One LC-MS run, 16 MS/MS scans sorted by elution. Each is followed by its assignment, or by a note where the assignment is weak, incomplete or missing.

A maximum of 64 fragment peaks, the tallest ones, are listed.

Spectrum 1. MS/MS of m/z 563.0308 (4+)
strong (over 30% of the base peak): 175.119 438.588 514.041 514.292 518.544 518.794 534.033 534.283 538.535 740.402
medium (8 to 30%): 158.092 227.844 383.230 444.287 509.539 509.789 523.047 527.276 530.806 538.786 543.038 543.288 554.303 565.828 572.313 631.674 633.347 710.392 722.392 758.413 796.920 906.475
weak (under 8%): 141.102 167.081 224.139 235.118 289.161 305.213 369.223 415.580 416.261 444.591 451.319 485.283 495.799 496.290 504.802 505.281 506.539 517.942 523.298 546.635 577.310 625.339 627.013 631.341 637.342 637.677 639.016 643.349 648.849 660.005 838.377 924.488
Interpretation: (+304.21)-RPAQPHRPS(+79.97)PASS(+79.97)LQR, 0.85; (+304.21)-RPAQPHRPS(+79.97)PAS(+79.97)SLQR, 0.15
The site of the modification is ambiguous.
Matched peaks for the first candidate: 158.09 = y1-NH3 | 175.12 = y1 | 305.21 = tag ion | 383.23 = b7+++ | 415.58 = b8+++ | 416.26 = y3 | 485.28 = y4-H3PO4 | 496.29 = b6++ | 527.28 = b11+++ | 538.54 = prec-H3PO4++++ | 538.79 = prec-H3PO4++++ 13C | 565.83 = b7-NH3++ | 572.31 = y5-H3PO4 | 643.35 = y6-H3PO4 | 740.40 = y7-H3PO4 | 838.38 = y7

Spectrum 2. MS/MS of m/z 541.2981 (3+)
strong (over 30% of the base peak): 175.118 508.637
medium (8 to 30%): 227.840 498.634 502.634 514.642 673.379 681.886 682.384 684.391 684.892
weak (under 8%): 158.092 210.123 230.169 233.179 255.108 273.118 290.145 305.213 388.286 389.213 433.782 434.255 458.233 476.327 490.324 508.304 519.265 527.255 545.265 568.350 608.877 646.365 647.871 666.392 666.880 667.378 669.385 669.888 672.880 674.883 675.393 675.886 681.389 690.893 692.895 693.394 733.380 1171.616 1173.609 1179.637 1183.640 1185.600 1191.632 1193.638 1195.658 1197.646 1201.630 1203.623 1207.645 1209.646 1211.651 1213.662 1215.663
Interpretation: (+304.21)-EK(+304.21)LSS(+79.97)VDR, 0.75; (+304.21)-EK(+304.21)LS(+79.97)SVDR, 0.25
The site of the modification is ambiguous.
Matched peaks for the first candidate: 158.09 = y1-NH3 | 175.12 = y1 | 273.12 = y2-NH3 | 290.15 = y2 | 305.21 = tag ion | 389.21 = y3 | 433.78 = b2++ | 434.26 = b1 | 458.23 = y4-H3PO4 | 490.32 = b3++ | 508.64 = prec-H3PO4+++ | 545.27 = y5-H3PO4 | 568.35 = b5-H3PO4++ | 675.39 = b7-H3PO4++ | 1215.66 = b5-H2O

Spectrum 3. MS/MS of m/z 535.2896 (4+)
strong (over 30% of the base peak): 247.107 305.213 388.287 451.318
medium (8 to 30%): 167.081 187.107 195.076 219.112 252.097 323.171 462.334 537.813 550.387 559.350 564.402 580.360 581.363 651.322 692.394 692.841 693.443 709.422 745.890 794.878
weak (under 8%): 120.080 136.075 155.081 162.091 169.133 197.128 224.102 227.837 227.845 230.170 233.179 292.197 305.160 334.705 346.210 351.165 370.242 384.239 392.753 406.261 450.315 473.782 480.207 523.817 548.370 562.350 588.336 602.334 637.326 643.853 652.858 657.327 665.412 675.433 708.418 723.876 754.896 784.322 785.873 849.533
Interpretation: (+304.21)-TLTRTS(+79.97)QETADVK(+304.21), 0.55; (+304.21)-TLTRT(+79.97)SQETADVK(+304.21), 0.25; (+304.21)-TLT(+79.97)RTSQETADVK(+304.21), 0.20
The site of the modification is ambiguous.
Matched peaks for the first candidate: 305.21 = tag ion | 406.26 = b1 | 451.32 = y1 | 473.78 = b6-H3PO4++ | 537.81 = b7-H3PO4++ | 550.39 = y2 | 602.33 = b8-H3PO4++ | 651.32 = b8++ | 652.86 = b9-H3PO4++ | 665.41 = y3 | 692.84 = b9-H2O++ | 745.89 = b11-H3PO4++ | 785.87 = b11-H2O++ | 794.88 = b11++

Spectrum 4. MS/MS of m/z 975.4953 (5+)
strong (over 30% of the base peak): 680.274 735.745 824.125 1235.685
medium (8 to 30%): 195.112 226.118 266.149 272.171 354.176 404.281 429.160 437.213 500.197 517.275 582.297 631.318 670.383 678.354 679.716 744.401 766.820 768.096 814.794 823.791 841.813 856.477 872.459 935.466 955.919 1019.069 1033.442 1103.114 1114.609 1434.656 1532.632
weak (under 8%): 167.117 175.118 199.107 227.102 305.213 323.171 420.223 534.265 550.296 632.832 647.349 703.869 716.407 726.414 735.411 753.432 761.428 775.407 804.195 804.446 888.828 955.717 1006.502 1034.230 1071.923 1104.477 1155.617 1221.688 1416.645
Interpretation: (+304.21)-VHEPPREDAAPTK(+304.21)PAPPAPPPPQNLQPESDAPQQPGSS(+79.97)PR, 0.75; (+304.21)-VHEPPREDAAPTK(+304.21)PAPPAPPPPQNLQPESDAPQQPGS(+79.97)SPR, 0.15
The site of the modification is ambiguous.
Matched peaks for the first candidate: 167.12 = int. PP-CO | 175.12 = y1 | 195.11 = int. PP | 199.11 = int. PT | 226.12 = int. PQ | 227.10 = int. EP | 266.15 = int. PAP | 272.17 = y2 | 305.21 = tag ion | 323.17 = int. PPQ | 354.18 = int. PQQ | 404.28 = b1 | 420.22 = int. PPPQ | 429.16 = int. PESD | 437.21 = int. PPQN | 500.20 = int. PESDA | 517.28 = int. PPPPQ | 534.27 = int. PPPQN | 550.30 = int. PPQNL | 582.30 = y6-H3PO4 | 631.32 = int. PPPPQN | 632.83 = b8++ | 647.35 = int. PPPQNL | 670.38 = b3 | 678.35 = int. PPQNLQ | 679.72 = b13+++ | 680.27 = y6 | 703.87 = b10++ | 735.75 = b15+++ | 766.82 = y14++ | 768.10 = b16+++ | 824.13 = b18+++ | 856.48 = b19+++ | 888.83 = b20+++ | 935.47 = y9-H3PO4 | 1006.50 = y10-H3PO4 | 1019.07 = b13++ | 1033.44 = y9 | 1034.23 = b24+++ | 1071.92 = b25+++ | 1103.11 = b15++ | 1104.48 = y10 | 1114.61 = b26+++ | 1235.69 = b18++ | 1434.66 = y14-H3PO4 | 1532.63 = y14

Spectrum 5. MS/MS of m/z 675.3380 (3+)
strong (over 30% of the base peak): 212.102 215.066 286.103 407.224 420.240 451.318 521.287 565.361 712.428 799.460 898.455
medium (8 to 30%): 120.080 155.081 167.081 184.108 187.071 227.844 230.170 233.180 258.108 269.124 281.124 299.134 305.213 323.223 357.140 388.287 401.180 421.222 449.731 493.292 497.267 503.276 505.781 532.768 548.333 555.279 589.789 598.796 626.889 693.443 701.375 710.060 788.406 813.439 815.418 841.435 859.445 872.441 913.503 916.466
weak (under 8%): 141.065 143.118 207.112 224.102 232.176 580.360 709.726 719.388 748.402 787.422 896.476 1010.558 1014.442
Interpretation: (+304.21)-DTPTS(+79.97)AGPNSFNK(+304.21), 0.95
Matched peaks: 120.08 = F immonium | 155.08 = int. GP | 184.11 = int. PN-CO | 212.10 = int. PN | 269.12 = int. GPN | 281.12 = int. PNS-H2O | 299.13 = int. PNS | 305.21 = tag ion | 420.24 = b1 | 451.32 = y1 | 493.29 = a2 | 497.27 = y6-NH3++ | 503.28 = b2-H2O | 505.78 = y6++ | 521.29 = b2 | 548.33 = y2-NH3 | 565.36 = y2 | 701.38 = b4-H2O | 712.43 = y3 | 719.39 = b4 | 788.41 = b5-H3PO4 | 799.46 = y4 | 859.45 = b6-H3PO4 | 896.48 = y5-NH3 | 913.50 = y5 | 916.47 = b7-H3PO4 | 1010.56 = y6 | 1014.44 = b7

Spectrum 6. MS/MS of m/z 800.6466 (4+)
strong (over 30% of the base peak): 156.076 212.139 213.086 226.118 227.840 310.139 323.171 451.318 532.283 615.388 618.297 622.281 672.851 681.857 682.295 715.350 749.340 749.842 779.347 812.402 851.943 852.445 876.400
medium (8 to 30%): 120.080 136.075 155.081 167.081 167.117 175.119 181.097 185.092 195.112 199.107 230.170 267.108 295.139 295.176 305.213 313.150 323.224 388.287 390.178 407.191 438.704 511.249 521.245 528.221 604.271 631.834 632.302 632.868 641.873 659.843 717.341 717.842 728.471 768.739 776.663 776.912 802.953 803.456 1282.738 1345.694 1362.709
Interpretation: (+304.21)-RATLGPT(+79.97)PTTPPQPPDPSQPPPGPM(+15.99)QH, 0.65; (+304.21)-RAT(+79.97)LGPTPTTPPQPPDPSQPPPGPM(+15.99)QH, 0.10; (+304.21)-RATLGPTPTT(+79.97)PPQPPDPSQPPPGPM(+15.99)QH, 0.10; another sequence or form, 0.15
The site of the modification is ambiguous.
Matched peaks for the first candidate: 156.08 = y1 | 267.11 = y2-NH3 | 295.14 = int. PSQ-H2O | 305.21 = tag ion | 310.14 = int. PPD | 313.15 = int. PSQ | 323.17 = int. PPQ | 390.18 = y7++ | 407.19 = int. PPDP | 438.70 = y8++ | 521.25 = y5-CH4SO | 528.22 = y4 | 532.28 = b7-H2O++ | 615.39 = b3-H2O | 618.30 = y6-CH4SO | 622.28 = int. PPDPSQ | 632.30 = int. PPQPPD | 641.87 = b10-H3PO4++ | 681.86 = b10-H2O++ | 682.30 = y6 | 715.35 = y7-CH4SO | 717.34 = y14-CH4SO++ | 717.84 = y14-CH4SO++ 13C | 728.47 = b4-H2O | 749.34 = y14++ | 749.84 = y14++ 13C | 779.35 = y7 | 802.95 = b13-H3PO4++ | 803.46 = b13-H3PO4++ 13C | 812.40 = y8-CH4SO | 851.94 = b13++ | 852.45 = b13++ 13C | 876.40 = y8 | 1282.74 = b10-H3PO4 | 1362.71 = b10-H2O

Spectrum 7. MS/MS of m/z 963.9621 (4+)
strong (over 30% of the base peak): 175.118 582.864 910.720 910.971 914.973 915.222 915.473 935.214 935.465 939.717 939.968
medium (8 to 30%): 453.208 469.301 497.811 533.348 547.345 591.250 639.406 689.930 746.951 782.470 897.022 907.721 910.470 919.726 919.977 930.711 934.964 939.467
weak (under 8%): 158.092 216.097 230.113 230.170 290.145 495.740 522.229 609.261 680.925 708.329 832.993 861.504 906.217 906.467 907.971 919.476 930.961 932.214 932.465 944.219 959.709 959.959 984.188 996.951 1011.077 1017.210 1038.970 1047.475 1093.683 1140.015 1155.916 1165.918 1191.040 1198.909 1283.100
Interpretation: (+304.21)-K(+304.21)AEGVALTNATGAVESTSQAGDRGS(+79.97)VSS(+79.97)YDR, 0.30; (+304.21)-K(+304.21)AEGVALTNATGAVESTS(+79.97)QAGDRGSVSS(+79.97)YDR, 0.25; (+304.21)-K(+304.21)AEGVALTNATGAVES(+79.97)TSQAGDRGSVSS(+79.97)YDR, 0.20; (+304.21)-K(+304.21)AEGVALTNATGAVEST(+79.97)SQAGDRGSVSS(+79.97)YDR, 0.10; another sequence or form, 0.15
The site of the modification is ambiguous.
Matched peaks for the first candidate: 158.09 = y1-NH3 | 175.12 = y1 | 230.11 = int. ATG | 290.15 = y2 | 453.21 = y3 | 469.30 = b3++ | 497.81 = b4++ | 522.23 = y4-H3PO4 | 547.35 = b5++ | 582.86 = b6++ | 609.26 = y5-H3PO4 | 639.41 = b7++ | 680.93 = b8-H2O++ | 689.93 = b8++ | 708.33 = y6-H3PO4 | 746.95 = b9++ | 782.47 = b10++ | 832.99 = b11++ | 861.50 = b12++ | 897.02 = b13++ | 939.47 = prec-H3PO4++++ | 939.72 = prec-H3PO4++++ 13C | 939.97 = prec-H3PO4++++ 13C2 | 959.71 = prec-NH3++++ | 959.96 = prec-NH3++++ 13C | 1011.08 = b15++ | 1093.68 = b5

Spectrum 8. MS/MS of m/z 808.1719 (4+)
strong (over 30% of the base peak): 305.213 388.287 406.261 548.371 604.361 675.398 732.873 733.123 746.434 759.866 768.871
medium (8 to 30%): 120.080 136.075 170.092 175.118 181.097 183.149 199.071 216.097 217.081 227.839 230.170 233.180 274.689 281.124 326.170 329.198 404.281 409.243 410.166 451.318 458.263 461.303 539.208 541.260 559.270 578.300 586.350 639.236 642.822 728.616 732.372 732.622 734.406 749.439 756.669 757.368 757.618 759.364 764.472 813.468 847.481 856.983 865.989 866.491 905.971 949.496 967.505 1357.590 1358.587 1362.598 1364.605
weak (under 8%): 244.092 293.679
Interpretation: (+304.21)-TPTAATS(+79.97)QEEVPPHK(+304.21)PPTLPLDQS, 0.80; (+304.21)-TPTAATSQEEVPPHK(+304.21)PPT(+79.97)LPLDQS, 0.05
The site of the modification is ambiguous.
Matched peaks for the first candidate: 216.10 = y2-H2O | 217.08 = y2-NH3 | 305.21 = tag ion | 326.17 = int. EVP | 406.26 = b1 | 409.24 = int. PPTL | 541.26 = y5-H2O | 559.27 = y5 | 586.35 = b3-H2O | 604.36 = b3 | 675.40 = b4 | 746.43 = b5 | 764.47 = int. PPHK(+304.21) | 847.48 = b6 | 856.98 = y13-H2O++ | 865.99 = y13++ | 866.49 = y13++ 13C | 949.50 = y9-H2O | 967.51 = y9

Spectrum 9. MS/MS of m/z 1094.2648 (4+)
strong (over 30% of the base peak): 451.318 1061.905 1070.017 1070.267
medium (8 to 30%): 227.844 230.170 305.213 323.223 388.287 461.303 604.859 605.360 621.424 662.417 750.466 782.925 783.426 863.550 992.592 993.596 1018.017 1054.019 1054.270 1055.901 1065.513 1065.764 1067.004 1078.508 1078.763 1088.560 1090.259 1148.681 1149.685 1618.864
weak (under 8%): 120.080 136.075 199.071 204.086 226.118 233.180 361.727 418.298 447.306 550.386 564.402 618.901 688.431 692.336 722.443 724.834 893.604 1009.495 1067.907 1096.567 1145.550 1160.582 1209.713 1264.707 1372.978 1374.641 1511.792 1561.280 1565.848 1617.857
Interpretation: (+304.21)-GVK(+304.21)PVFSIGDEEEYDTDEIDS(+79.97)SSM(+15.99)SDDDRK(+304.21), 0.10; (+304.21)-GVK(+304.21)PVFSIGDEEEYDTDEIDSS(+79.97)SM(+15.99)SDDDRK(+304.21), 0.10; (+304.21)-GVK(+304.21)PVFSIGDEEEYDTDEIDSSSM(+15.99)S(+79.97)DDDRK(+304.21), 0.10; (+304.21)-GVK(+304.21)PVFSIGDEEEY(+79.97)DTDEIDSSSM(+15.99)SDDDRK(+304.21), 0.10; another sequence or form, 0.60
The site of the modification is ambiguous.
Matched peaks for the first candidate: 120.08 = F immonium | 136.08 = Y immonium | 305.21 = tag ion | 361.73 = y3++ | 447.31 = b3++ | 451.32 = y1 | 461.30 = b2 | 618.90 = b6++ | 662.42 = b7++ | 722.44 = y3 | 893.60 = b3

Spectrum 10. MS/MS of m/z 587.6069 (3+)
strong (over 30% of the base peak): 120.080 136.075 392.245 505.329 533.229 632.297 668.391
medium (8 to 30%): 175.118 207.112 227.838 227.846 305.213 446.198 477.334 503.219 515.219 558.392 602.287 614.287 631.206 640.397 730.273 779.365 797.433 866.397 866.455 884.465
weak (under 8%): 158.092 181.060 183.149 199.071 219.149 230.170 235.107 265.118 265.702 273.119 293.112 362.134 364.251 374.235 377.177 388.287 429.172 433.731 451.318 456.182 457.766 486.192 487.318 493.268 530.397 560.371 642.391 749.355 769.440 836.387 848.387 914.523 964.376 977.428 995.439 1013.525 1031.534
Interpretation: (+304.21)-SLYESFVSS(+79.97)SDR, 0.85; (+304.21)-SLYESFVS(+79.97)SSDR, 0.10
The site of the modification is ambiguous.
Matched peaks for the first candidate: 120.08 = F immonium | 136.08 = Y immonium | 158.09 = y1-NH3 | 175.12 = y1 | 207.11 = int. SF-CO | 235.11 = int. SF | 265.12 = int. YE-CO | 273.12 = y2-NH3 | 293.11 = int. YE | 305.21 = tag ion | 364.25 = a1 | 377.18 = y3 | 392.25 = b1 | 446.20 = y4-H3PO4 | 477.33 = a2 | 487.32 = b2-H2O | 505.33 = b2 | 533.23 = y5-H3PO4 | 631.21 = y5 | 632.30 = y6-H3PO4 | 640.40 = a3 | 668.39 = b3 | 730.27 = y6 | 769.44 = a4 | 779.37 = y7-H3PO4 | 797.43 = b4 | 866.40 = y8-H3PO4 | 866.46 = b5-H2O | 884.47 = b5 | 964.38 = y8 | 995.44 = y9-H3PO4 | 1013.53 = b6-H2O | 1031.53 = b6

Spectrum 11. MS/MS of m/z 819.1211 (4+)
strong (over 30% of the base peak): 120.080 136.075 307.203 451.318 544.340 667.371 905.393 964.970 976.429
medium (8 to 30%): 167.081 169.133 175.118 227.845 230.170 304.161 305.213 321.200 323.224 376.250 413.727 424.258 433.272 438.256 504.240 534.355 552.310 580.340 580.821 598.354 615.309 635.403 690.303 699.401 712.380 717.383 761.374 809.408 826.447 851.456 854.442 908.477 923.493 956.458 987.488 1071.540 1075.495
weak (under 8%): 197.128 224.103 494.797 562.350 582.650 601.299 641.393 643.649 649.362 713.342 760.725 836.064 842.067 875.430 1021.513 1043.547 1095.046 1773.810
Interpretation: (+304.21)-QFSPSGYLS(+79.97)DTEESNM(+15.99)IC(+57.02)QTM(+15.99)K(+304.21), 0.35; (+304.21)-QFSPSGYLSDTEES(+79.97)NM(+15.99)IC(+57.02)QTM(+15.99)K(+304.21), 0.35; (+304.21)-QFSPSGYLSDT(+79.97)EESNM(+15.99)IC(+57.02)QTM(+15.99)K(+304.21), 0.20
The site of the modification is ambiguous.
Matched peaks for the first candidate: 120.08 = F immonium | 136.08 = Y immonium | 305.21 = tag ion | 433.27 = b1 | 451.32 = y1 | 534.36 = y2-CH4SO | 580.34 = b2 | 598.35 = y2 | 635.40 = y3-CH4SO | 649.36 = b3-H2O | 667.37 = b3 | 699.40 = y3 | 851.46 = b5 | 908.48 = b6 | 923.49 = y5-CH4SO | 987.49 = y5 | 1043.55 = a7 | 1071.54 = b7

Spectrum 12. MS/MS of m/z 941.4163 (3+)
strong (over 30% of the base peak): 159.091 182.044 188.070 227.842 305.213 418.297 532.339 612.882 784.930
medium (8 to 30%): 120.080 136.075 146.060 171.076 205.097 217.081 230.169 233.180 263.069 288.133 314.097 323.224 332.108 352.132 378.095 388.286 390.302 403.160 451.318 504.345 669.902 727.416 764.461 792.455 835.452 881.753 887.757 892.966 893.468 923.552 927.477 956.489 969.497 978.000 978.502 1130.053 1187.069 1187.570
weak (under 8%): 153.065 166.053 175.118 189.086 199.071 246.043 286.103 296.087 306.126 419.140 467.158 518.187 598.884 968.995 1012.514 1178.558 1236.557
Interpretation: (+304.21)-LNPYK(+304.21)NDDTDS(+79.97)TSTDDM(+15.99)W, 0.85; (+304.21)-LNPYK(+304.21)NDDTDST(+79.97)STDDM(+15.99)W, 0.10
The site of the modification is ambiguous.
Matched peaks for the first candidate: 136.08 = Y immonium | 159.09 = W immonium | 171.08 = int. TS-H2O | 189.09 = int. TS | 199.07 = int. DT-H2O | 205.10 = y1 | 217.08 = int. DT | 263.07 = int. DM(+15.99) | 288.13 = y2-CH4SO | 305.21 = tag ion | 314.10 = int. DDT-H2O | 332.11 = int. DDT | 352.13 = y2 | 378.10 = int. DDM(+15.99) | 390.30 = a1 | 403.16 = y3-CH4SO | 418.30 = b1 | 419.14 = int. STDD | 467.16 = y3 | 504.35 = a2 | 518.19 = y4-CH4SO | 532.34 = b2 | 612.88 = b5++ | 669.90 = b6++ | 727.42 = b7++ | 764.46 = a4 | 784.93 = b8++ | 792.46 = b4 | 835.45 = b9++ | 892.97 = b10++ | 893.47 = b10++ 13C | 927.48 = b11-H3PO4++ | 978.00 = b12-H3PO4++ | 978.50 = b12-H3PO4++ 13C | 1187.07 = b16-H3PO4++ | 1187.57 = b16-H3PO4++ 13C

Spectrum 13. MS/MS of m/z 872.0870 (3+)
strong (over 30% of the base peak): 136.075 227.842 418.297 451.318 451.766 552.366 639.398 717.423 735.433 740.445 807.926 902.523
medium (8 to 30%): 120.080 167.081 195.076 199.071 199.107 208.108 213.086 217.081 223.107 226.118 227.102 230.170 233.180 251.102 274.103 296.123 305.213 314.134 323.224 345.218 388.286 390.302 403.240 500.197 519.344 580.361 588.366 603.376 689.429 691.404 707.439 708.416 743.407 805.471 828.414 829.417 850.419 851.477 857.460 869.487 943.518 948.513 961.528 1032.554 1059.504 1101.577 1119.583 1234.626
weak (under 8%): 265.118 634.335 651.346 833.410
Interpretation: (+304.21)-ITS(+79.97)FPESEGYSYETSTK(+304.21), 0.98
Matched peaks: 120.08 = F immonium | 136.08 = Y immonium | 199.07 = int. ES-H2O | 199.11 = int. PE-CO | 217.08 = int. ES | 223.11 = int. YS-CO | 227.10 = int. PE | 251.10 = int. YS | 274.10 = int. SEG | 296.12 = int. PES-H2O | 305.21 = tag ion | 314.13 = int. PES | 390.30 = a1 | 418.30 = b1 | 451.32 = y1 | 500.20 = int. PESEG | 519.34 = b2 | 552.37 = y2 | 588.37 = b3-H3PO4 | 639.40 = y3 | 735.43 = b4-H3PO4 | 740.45 = y4 | 833.41 = b4 | 851.48 = y5-H2O | 869.49 = y5 | 961.53 = b6-H3PO4 | 1032.55 = y6 | 1059.50 = b6 | 1101.58 = y7-H2O | 1119.58 = y7 | 1234.63 = b9-H3PO4

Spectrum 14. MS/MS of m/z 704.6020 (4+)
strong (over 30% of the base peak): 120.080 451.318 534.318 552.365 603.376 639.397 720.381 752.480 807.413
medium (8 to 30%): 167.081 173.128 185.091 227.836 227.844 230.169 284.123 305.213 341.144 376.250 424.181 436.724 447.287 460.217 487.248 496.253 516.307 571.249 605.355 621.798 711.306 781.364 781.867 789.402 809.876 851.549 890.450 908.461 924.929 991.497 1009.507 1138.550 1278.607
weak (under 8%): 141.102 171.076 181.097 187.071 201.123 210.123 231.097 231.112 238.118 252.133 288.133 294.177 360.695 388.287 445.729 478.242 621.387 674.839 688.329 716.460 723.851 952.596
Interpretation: (+304.21)-AASADSTTEGT(+79.97)PADGFTVLSTK(+304.21), 0.99
Matched peaks: 120.08 = F immonium | 173.13 = int. TV-CO | 187.07 = int. AD | 201.12 = int. TV | 231.10 = int. TE | 284.12 = int. PAD | 305.21 = tag ion | 341.14 = int. PADG | 376.25 = b1 | 447.29 = b2 | 451.32 = y1 | 516.31 = b3-H2O | 534.32 = b3 | 552.37 = y2 | 605.36 = b4 | 621.39 = y3-H2O | 639.40 = y3 | 720.38 = b5 | 752.48 = y4 | 789.40 = b6-H2O | 807.41 = b6 | 851.55 = y5 | 890.45 = b7-H2O | 908.46 = b7 | 952.60 = y6 | 991.50 = b8-H2O | 1009.51 = b8 | 1138.55 = b9 | 1278.61 = b11-H3PO4

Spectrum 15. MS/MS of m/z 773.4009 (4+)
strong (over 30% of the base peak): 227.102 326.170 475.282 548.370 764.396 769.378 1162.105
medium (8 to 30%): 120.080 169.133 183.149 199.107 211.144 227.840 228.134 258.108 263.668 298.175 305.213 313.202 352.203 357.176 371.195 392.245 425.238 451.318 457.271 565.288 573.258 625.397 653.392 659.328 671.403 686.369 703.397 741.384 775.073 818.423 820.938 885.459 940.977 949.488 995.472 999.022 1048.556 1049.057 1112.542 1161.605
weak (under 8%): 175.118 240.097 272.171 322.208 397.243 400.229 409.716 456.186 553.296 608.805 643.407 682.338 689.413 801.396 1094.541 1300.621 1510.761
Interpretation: (+304.21)-ST(+79.97)PVPEVVQELPLTSPVDDFRQPR, 0.95
Matched peaks: 120.08 = F immonium | 175.12 = y1 | 183.15 = int. LP-CO | 199.11 = int. PE-CO | 211.14 = int. LP | 227.10 = int. PE | 228.13 = int. VQ | 240.10 = int. QE-H2O | 258.11 = int. QE | 272.17 = y2 | 305.21 = tag ion | 326.17 = int. VPE | 352.20 = y5++ | 357.18 = int. VQE | 392.25 = b1 | 400.23 = y3 | 409.72 = y6++ | 425.24 = int. VPEV | 475.28 = b2-H3PO4 | 553.30 = int. PEVVQ | 565.29 = y9++ | 573.26 = b2 | 608.81 = y10++ | 659.33 = y11++ | 671.40 = b4-H3PO4 | 682.34 = int. PEVVQE | 686.37 = y5-NH3 | 703.40 = y5 | 741.38 = a4 | 764.40 = y13++ | 769.38 = b4 | 801.40 = y6-NH3 | 818.42 = y6 | 820.94 = y14++ | 885.46 = y15++ | 940.98 = y16-NH3++ | 949.49 = y16++ | 995.47 = b6 | 999.02 = y17++ | 1048.56 = y18++ | 1049.06 = y18++ 13C | 1094.54 = b7 | 1112.54 = y9-NH3 | 1161.61 = y20++ | 1162.11 = y20++ 13C | 1300.62 = y11-NH3 | 1510.76 = y13-NH3

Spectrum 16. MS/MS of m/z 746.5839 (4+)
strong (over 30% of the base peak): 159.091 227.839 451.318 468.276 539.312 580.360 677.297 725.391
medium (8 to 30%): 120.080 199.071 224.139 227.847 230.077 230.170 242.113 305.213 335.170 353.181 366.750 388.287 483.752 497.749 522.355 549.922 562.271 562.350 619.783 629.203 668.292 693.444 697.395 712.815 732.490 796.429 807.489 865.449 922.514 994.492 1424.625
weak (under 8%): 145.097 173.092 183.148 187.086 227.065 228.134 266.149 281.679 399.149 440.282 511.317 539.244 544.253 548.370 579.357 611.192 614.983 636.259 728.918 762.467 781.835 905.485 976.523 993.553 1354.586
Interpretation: (+304.21)-YAWAS(+79.97)EEDDASS(+79.97)LTADNLEK(+304.21), 0.55; (+304.21)-YAWAS(+79.97)EEDDAS(+79.97)SLTADNLEK(+304.21), 0.35; (+304.21)-YAWAS(+79.97)EEDDASSLT(+79.97)ADNLEK(+304.21), 0.10
The site of the modification is ambiguous.
Matched peaks for the first candidate: 145.10 = int. TA-CO | 159.09 = W immonium | 173.09 = int. TA | 228.13 = int. NL | 230.08 = int. DN | 281.68 = y2-H2O++ | 305.21 = tag ion | 440.28 = a1 | 451.32 = y1 | 468.28 = b1 | 511.32 = a2 | 539.31 = b2 | 562.35 = y2-H2O | 580.36 = y2 | 693.44 = y3 | 697.40 = a3 | 725.39 = b3 | 796.43 = b4 | 807.49 = y4 | 865.45 = b5-H3PO4 | 905.49 = y5-NH3 | 922.51 = y5 | 976.52 = y6-NH3 | 993.55 = y6 | 994.49 = b6-H3PO4 | 1424.63 = b10-H3PO4

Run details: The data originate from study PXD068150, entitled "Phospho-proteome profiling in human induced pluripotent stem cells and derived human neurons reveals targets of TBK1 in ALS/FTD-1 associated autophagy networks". Sample organism: Homo sapiens. Experimental condition: method: TMTpro 18-plex, Orbitrap HCD MS2. The proteins underwent trypsin digestion. Fragmentation: HCD.